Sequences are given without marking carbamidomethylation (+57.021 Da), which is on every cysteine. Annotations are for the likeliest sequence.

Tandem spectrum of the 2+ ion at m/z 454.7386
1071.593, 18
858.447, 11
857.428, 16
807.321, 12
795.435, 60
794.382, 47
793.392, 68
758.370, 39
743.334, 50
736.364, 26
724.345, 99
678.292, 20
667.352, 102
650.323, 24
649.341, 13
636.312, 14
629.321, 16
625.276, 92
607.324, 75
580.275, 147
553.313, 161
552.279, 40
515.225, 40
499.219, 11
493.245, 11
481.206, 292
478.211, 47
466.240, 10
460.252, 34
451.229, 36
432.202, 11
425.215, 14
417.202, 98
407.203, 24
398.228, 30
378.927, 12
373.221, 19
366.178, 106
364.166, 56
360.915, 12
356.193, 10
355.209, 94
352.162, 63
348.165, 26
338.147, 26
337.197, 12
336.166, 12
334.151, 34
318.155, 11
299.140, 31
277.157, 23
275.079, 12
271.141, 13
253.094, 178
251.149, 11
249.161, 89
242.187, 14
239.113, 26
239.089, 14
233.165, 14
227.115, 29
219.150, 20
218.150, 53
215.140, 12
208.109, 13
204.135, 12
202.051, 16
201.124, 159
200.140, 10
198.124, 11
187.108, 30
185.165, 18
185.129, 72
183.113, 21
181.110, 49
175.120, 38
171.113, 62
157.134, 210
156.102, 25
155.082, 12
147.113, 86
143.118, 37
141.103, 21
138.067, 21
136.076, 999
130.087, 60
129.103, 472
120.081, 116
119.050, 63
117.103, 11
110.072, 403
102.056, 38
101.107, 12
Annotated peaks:
| m/z | ion |
|---|---|
| 147.113 | y1 +K |
| 204.135 | y2 +G |
| 364.166 | y3 +C |
| 478.211 | y4 +N |
| 625.276 | y5 +F |
| 724.345 | y6 +V |
| 185.129 | b2 +AI |
| 129.103 | y1-H2O |
| 130.087 | y1-NH3 |
| 187.108 | y2-NH3 |
| 157.134 | a2 |
| 101.107 | immonium K |
| 120.081 | immonium F |
Call: AIVFNCGK
Posterior probability: 90%
Elemental formula: C40H65N11O11S
Calculated monoisotopic mass: 907.4586 Da
Mass error: +4.5 ppm
Matched intensity: 23%
Likely interfering peptide: DIHDVYYIKNPTHAK [z=4] - y2 218.150, y3 355.209, b3 366.178, b4 481.206, y5 553.313, b5 580.275, y6 667.352, b6 743.334, y9 1071.593

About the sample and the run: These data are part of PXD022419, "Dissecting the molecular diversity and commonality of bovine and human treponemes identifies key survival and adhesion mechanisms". Conditions of this sample: material: cell pellet. Peptides were produced with trypsin as the protease. Recorded on Q Exactive.